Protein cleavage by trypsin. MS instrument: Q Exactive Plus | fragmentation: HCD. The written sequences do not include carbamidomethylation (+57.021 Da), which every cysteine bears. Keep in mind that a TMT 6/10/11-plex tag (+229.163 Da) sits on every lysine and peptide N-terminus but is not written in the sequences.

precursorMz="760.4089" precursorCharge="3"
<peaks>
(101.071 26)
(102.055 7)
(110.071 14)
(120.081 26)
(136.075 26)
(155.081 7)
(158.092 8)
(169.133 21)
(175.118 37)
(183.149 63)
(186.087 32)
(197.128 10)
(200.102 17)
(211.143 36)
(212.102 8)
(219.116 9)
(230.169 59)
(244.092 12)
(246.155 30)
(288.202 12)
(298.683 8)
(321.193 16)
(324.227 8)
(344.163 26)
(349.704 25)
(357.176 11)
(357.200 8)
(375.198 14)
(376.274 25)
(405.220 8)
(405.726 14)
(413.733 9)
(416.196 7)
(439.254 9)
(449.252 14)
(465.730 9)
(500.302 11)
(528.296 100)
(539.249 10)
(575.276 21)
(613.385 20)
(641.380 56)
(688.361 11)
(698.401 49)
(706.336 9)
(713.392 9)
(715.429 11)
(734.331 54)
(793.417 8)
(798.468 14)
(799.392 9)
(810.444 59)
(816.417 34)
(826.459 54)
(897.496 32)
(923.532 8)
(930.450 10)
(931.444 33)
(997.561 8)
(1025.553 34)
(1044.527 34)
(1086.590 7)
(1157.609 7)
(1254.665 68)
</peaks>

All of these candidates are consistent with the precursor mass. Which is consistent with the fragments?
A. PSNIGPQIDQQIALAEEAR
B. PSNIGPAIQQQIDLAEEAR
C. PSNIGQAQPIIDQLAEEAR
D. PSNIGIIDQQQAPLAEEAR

Choose C, PSNIGQAQPIIDQLAEEAR.

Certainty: 0.99
Peak assignments: 101.071 [imm(Q)] | 102.055 [imm(E)] | 158.092 [y1-NH3] | 175.118 [y1] | 183.149 [int. PI-CO] | 186.087 [int. GQ] | 200.102 [int. QA] | 211.143 [int. PI] | 230.169 [whole tag] | 244.092 [int. DQ] | 246.155 [y2] | 324.227 [int. PII] | 357.176 [int. IDQ] | 375.198 [y3] | 439.254 [int. PIID] | 500.302 [a3] | 528.296 [b3] | 575.276 [y5] | 613.385 [a4] | 641.380 [b4] | 688.361 [y6] | 698.401 [b5] | 798.468 [a6] | 799.392 [y7-NH3] | 816.417 [y7] | 826.459 [b6] | 897.496 [b7] | 931.444 [y8] | 997.561 [a8] | 1025.553 [b8] | 1044.527 [y9] | 1157.609 [y10] | 1254.665 [y11]